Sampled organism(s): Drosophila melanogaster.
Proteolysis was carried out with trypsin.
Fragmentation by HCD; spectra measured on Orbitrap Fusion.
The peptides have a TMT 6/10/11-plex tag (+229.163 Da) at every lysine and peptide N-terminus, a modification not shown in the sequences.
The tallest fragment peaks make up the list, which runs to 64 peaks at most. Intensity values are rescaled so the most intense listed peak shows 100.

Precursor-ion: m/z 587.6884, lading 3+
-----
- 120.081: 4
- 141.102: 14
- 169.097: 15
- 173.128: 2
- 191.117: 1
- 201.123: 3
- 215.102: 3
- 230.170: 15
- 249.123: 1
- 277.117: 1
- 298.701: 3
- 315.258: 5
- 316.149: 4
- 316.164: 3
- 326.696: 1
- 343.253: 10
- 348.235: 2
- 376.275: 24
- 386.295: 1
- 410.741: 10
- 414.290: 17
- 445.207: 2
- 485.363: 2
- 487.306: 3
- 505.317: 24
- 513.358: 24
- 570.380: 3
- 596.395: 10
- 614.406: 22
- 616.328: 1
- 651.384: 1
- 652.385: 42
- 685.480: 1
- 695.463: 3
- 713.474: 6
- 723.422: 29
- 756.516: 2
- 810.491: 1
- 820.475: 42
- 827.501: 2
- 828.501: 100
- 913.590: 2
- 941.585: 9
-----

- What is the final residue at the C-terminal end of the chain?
  Lysine, i.e. K.

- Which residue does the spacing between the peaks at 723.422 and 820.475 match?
  The gap amounts to 97.053; the matching residue is proline (P) at residue mass 97.053.

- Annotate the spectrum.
  y1 +K (376.28) | y2 +E (505.32) | y3 +F (652.39) | y3^2 (326.70) | y4 +A (723.42) | y5 +P (820.48) | y5^2 (410.74) | b1 +I (343.25) | b2 +A (414.29) | b3 +V (513.36) | b4 +T (614.41) | b5 +V (713.47) | b6 +D (828.50) | b7 +I (941.59) | y2-18 (487.31) | b4-18 (596.40) | b5-18 (695.46) | b6-18 (810.49) | a1 (315.26) | a2 (386.30) | a3 (485.36) | a5 (685.48) | a7 (913.59) | int. PA-28 (141.10) | int. PA (169.10) | int. VT-28 (173.13) | int. VT (201.12) | int. VD (215.10) | int. FE-28 (249.12) | int. FE (277.12) | int. TVD (316.15) | int. PAF (316.16) | int. PAFE (445.21) | imm F (120.08) | whole tag (230.17)

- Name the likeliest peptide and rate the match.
  IAVTVDIPAFEK
Estimated probability: 99%

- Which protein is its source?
  N-acyl-aliphatic-L-amino acid amidohydrolase (CG6726, Q7JUX5), residues 289 to 300; number of other genes with the same peptide: 1.